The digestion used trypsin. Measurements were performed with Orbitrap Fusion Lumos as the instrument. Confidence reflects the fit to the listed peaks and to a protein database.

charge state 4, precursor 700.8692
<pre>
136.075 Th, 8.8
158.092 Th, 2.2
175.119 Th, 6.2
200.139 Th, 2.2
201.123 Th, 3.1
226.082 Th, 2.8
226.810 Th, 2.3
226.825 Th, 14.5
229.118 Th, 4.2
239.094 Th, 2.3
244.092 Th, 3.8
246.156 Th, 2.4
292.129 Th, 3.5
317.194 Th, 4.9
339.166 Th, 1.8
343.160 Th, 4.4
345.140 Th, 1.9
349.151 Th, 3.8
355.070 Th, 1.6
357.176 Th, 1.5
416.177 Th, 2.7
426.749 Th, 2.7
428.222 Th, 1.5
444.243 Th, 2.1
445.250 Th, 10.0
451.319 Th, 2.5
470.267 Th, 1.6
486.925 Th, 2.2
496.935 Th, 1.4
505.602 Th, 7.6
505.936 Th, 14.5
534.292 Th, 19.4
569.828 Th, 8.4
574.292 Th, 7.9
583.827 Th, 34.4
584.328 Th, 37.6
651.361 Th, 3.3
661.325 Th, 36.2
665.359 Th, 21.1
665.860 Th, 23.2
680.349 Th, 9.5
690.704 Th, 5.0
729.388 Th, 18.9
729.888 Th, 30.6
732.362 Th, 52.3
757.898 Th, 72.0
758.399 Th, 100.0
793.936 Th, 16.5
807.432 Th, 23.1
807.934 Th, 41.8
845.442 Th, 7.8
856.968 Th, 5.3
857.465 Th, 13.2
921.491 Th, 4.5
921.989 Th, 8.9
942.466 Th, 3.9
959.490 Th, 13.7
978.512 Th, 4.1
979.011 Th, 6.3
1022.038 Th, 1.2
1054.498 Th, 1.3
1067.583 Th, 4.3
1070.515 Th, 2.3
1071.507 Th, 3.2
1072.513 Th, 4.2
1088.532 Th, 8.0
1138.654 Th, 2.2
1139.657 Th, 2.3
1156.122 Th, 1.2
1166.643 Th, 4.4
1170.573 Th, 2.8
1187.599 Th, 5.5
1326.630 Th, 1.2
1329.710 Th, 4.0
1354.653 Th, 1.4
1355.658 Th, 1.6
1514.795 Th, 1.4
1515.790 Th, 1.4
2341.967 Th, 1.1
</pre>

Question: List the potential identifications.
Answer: (+304.21)-RYVESQVYQGVVENLASEQAAR
ID confidence: very high
Competing matches: none found

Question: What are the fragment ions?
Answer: 136.075 = Y immonium, 158.092 = y1-17, 175.119 = y1, 201.123 = int(VE-28), 226.082 = int(EN-18), 229.118 = int(VE), 244.092 = int(EN), 246.156 = y2, 292.129 = int(YQ), 317.194 = y3, 339.166 = int(ENL-18), 343.160 = int(VEN), 345.140 = int(ESQ), 349.151 = int(YQG), 357.176 = int(ENL), 416.177 = int(ASEQ), 426.749 = b4^2+, 428.222 = y4-17, 445.250 = y4, 470.267 = b5^2+, 534.292 = b6^2+, 574.292 = y5, 583.827 = b7^2+, 584.328 = b7^2+ isotope, 661.325 = y6, 665.359 = b8^2+, 665.860 = b8^2+ isotope, 729.388 = b9^2+, 729.888 = b9^2+ isotope, 732.362 = y7, 757.898 = b10^2+, 758.399 = b10^2+ isotope, 807.432 = b11^2+, 807.934 = b11^2+ isotope, 845.442 = y8, 856.968 = b12^2+, 921.491 = b13^2+, 921.989 = b13^2+ isotope, 942.466 = y9-17, 959.490 = y9, 978.512 = b14^2+, 979.011 = b14^2+ isotope, 1067.583 = b6, 1070.515 = y10-18, 1071.507 = y10-17, 1072.513 = y10-17 isotope, 1088.532 = y10, 1138.654 = a7, 1139.657 = a7 isotope, 1166.643 = b7, 1170.573 = y21^2+, 1187.599 = y11, 1329.710 = b8, 1514.795 = b10, 1515.790 = b10 isotope

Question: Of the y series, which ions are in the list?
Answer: y1, y2, y3, y4, y5, y6, y7, y8, y9, y10, y11 and y21.

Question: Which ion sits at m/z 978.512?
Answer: Assignment for m/z 978.512: b14^2+, i.e. the first 14 residues (RYVESQVYQGVVEN), charge 2+.

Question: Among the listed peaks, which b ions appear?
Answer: b4, b5, b6, b7, b8, b9, b10, b11, b12, b13 and b14.